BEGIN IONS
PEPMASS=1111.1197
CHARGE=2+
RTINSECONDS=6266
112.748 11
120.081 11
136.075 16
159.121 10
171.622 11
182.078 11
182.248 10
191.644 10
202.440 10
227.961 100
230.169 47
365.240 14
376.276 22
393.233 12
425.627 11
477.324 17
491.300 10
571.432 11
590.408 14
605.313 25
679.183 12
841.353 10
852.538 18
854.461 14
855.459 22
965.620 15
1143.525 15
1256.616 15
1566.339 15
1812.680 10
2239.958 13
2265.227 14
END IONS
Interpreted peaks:
ion	m/z
y(1)	376.276
y(2)	477.324
y(3)	590.408
y(5)	852.538
y(6)	965.620
b(1)	393.233
b(3)	605.313
b(7)	1143.525
b(8)	1256.616
a(1)	365.240
immonium F	120.081
immonium Y	136.075
intact tag	230.169
Candidates, best first:
1) (tmt)-YPDFNNYLIYVLTK(tmt) | 99%
Chemical formula: C102[13C]8H163N19[15N]2O27; Explained intensity: 43%; Bonds covered: 8 of 13; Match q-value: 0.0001; From protein: Transportin-1 (Tnpo, Q86PD5); Location: 41-54; Organism: Drosophila melanogaster; Neutral mass: 2220.225 Da; Order taken from the database: P2-D3, F4-Y7, Y10-V11

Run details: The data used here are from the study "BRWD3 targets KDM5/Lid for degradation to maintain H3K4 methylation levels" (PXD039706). Organism: Drosophila melanogaster. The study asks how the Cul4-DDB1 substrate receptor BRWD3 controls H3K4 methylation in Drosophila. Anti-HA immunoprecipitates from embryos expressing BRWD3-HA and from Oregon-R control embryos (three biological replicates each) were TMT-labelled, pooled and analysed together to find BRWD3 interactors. Sample details: material: embryos; time: 18-24 h after egg laying; extract: anti-HA immunoprecipitation; mixed conditions: BRWD3-HA IP and Oregon-R control IP, 3 replicates each. Digestion was done with trypsin. These are HCD spectra acquired on Orbitrap Fusion.